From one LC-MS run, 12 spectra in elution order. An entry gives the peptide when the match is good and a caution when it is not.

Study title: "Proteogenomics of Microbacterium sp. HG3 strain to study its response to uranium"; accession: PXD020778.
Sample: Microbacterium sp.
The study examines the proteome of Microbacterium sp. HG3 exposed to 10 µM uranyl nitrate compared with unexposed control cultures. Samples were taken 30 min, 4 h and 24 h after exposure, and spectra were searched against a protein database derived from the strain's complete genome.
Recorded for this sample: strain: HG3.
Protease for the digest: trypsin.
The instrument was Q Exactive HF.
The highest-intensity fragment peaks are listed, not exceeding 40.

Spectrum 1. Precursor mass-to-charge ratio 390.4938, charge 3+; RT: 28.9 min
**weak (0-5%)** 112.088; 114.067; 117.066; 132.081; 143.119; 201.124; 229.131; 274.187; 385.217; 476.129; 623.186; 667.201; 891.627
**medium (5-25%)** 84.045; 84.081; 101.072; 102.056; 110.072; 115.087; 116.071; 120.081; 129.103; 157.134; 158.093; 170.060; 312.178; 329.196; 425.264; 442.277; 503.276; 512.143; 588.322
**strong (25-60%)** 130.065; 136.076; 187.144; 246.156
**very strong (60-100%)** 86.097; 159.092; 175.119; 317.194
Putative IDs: unknown
Precursor neutral mass: 1168.460 Da

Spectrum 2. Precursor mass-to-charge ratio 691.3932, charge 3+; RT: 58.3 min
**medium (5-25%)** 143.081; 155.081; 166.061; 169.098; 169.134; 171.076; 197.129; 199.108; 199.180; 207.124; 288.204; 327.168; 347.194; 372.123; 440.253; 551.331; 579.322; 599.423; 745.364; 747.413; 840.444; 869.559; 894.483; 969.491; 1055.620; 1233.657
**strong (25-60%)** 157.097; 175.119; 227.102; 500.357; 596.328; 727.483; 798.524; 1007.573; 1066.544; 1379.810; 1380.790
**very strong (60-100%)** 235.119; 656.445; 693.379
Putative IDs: not identified
Precursor neutral mass: 2071.158 Da
Several fragments fit a peptide of similar m/z: LINTHPAFLPEFPGAHGVR [z=3] - y1 175.119, b5 579.322, y6 596.328, y7 693.379, b7 747.413, y8 840.444, b8 894.483, y9 969.491, b9 1007.573, y10 1066.544, b11 1233.657

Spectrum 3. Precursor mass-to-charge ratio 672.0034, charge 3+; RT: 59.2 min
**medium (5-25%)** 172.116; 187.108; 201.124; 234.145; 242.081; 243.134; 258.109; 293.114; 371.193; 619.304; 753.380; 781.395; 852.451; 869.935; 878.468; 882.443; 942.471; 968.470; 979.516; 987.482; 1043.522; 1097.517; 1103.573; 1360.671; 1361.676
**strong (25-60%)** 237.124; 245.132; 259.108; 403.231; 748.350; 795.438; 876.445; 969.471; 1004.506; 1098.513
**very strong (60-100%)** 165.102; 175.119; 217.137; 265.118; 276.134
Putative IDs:
* FQTYLEQVQKETDIDR selected as M+1: fairly high
Molecular formula: C88H137N23O31; Precursor neutral mass: 2012.988 Da (M+1 peak); Stretches of unproven order: F1-Q2, T3-L5, E6-Q7, T12-D13, I14-D15
Ions assigned:
mz,ion
175.119,y1
403.231,y3
619.304,y5
748.350,y6
876.445,y7
1004.506,y8
1103.573,y9
1360.671,y11
276.134,b2
987.482,y8-NH3
259.108,b2-NH3
371.193,internal-LEQ
1361.676,y11 iso1

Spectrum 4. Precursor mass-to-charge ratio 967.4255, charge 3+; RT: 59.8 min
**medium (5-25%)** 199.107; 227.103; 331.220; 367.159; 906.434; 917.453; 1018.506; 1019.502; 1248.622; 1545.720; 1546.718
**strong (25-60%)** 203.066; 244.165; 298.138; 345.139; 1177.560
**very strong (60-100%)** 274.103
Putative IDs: no confident match
Precursor neutral mass: 2899.255 Da

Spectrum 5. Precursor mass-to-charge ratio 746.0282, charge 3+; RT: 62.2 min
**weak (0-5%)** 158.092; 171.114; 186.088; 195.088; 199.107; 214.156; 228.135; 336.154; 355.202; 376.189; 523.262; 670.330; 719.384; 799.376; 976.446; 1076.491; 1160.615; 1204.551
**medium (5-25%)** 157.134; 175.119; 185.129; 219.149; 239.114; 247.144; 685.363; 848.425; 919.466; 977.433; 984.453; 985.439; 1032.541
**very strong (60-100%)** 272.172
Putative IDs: none found
Precursor neutral mass: 2235.063 Da

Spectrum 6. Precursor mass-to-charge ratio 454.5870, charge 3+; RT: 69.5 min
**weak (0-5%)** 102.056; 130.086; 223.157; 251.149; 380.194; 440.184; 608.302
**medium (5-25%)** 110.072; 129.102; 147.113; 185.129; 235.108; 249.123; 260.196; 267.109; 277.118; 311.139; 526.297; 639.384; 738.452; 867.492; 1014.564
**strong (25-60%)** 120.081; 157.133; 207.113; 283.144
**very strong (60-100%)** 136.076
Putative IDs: not identified
Precursor neutral mass: 1360.739 Da

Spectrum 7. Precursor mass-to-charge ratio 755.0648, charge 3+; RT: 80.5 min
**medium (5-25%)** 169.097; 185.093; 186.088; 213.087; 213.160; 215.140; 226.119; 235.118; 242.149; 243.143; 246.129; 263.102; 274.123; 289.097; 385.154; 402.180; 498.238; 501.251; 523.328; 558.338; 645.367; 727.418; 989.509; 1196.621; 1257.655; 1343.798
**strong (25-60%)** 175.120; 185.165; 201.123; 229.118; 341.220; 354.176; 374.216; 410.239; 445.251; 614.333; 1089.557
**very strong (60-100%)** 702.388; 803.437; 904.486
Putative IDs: no peptide assigned
Precursor neutral mass: 2262.173 Da

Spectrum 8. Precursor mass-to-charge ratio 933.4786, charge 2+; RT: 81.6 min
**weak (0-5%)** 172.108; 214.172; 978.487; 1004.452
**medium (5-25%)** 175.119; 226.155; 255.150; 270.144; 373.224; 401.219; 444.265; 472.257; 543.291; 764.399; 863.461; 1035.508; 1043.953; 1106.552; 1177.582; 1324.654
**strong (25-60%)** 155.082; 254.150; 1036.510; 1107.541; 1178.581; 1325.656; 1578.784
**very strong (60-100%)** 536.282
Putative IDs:
* TSVPGVFAAGDVIDPTYR selected as M+1: fairly high
Molecular formula: C84H129N21O27; Precursor neutral mass: 1864.943 Da (M+1 peak); Stretches of unproven order: T1-V6, I13-D14, P15-Y17
Ions assigned:
mz,ion
175.119,y1
536.282,y4
764.399,y6
863.461,y7
978.487,y8
1035.508,y9
1106.552,y10
1177.582,y11
1324.654,y12
270.144,b3-H2O
254.150,internal-VPG
401.219,internal-PGVF
472.257,internal-PGVFA
543.291,internal-PGVFAA
1036.510,y9 iso1
1178.581,y11 iso1
1325.656,y12 iso1

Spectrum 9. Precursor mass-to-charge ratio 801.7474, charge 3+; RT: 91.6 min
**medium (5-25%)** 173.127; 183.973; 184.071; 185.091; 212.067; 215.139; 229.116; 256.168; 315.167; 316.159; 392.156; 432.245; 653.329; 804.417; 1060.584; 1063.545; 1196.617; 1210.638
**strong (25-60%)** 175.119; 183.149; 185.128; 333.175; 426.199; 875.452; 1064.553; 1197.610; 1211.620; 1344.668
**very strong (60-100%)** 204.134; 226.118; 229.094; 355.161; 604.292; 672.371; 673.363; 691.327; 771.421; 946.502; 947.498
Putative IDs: no reliable match
Precursor neutral mass: 2402.220 Da
Several fragments fit a peptide of similar m/z: MVGRVEVPQEAFIAALSGDVEGK [z=3] - y2 204.134, y3 333.175, y4 432.245, y6 604.292, y7 691.327, b7 771.421, y9 875.452, b11 1196.617

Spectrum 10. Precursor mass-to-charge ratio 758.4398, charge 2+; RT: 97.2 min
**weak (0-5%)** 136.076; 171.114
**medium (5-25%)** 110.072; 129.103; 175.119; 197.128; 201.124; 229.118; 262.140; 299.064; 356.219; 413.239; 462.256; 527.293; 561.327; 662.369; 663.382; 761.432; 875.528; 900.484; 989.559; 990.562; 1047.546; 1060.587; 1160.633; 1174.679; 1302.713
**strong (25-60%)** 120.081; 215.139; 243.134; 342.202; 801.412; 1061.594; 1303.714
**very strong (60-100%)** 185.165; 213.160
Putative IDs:
* LVEIADLVTVSIDK selected as M+1: fairly high
Molecular formula: C68H119N15O23; Precursor neutral mass: 1514.865 Da (M+1 peak); Stretches of unproven order: L1-V2, D6-L7, S11-I12, D13-K14
Ions assigned:
mz,ion
262.140,y2
462.256,y4
561.327,y5
662.369,y6
761.432,y7
989.559,y9
1060.587,y10
1302.713,y12
213.160,b2
342.202,b3
129.103,y1-H2O
185.165,a2
201.124,internal-VT
215.139,internal-EI-CO
229.118,internal-VE
243.134,internal-EI
413.239,internal-VEIA
990.562,y9 iso1
1061.594,y10 iso1
1303.714,y12 iso1

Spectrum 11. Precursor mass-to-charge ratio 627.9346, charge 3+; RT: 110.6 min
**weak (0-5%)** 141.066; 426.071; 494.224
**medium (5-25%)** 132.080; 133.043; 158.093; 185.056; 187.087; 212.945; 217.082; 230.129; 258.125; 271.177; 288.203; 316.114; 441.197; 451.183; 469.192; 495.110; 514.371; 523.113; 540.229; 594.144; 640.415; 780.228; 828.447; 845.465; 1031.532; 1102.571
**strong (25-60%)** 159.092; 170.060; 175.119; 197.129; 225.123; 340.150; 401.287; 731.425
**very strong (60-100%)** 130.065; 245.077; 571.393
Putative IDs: not identified
Precursor neutral mass: 1880.782 Da

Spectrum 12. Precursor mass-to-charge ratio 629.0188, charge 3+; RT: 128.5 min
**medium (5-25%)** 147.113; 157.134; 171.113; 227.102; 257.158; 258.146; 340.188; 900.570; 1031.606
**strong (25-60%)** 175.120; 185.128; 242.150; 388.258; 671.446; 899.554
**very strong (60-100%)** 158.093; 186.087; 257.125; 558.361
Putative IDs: not identified
Precursor neutral mass: 1884.035 Da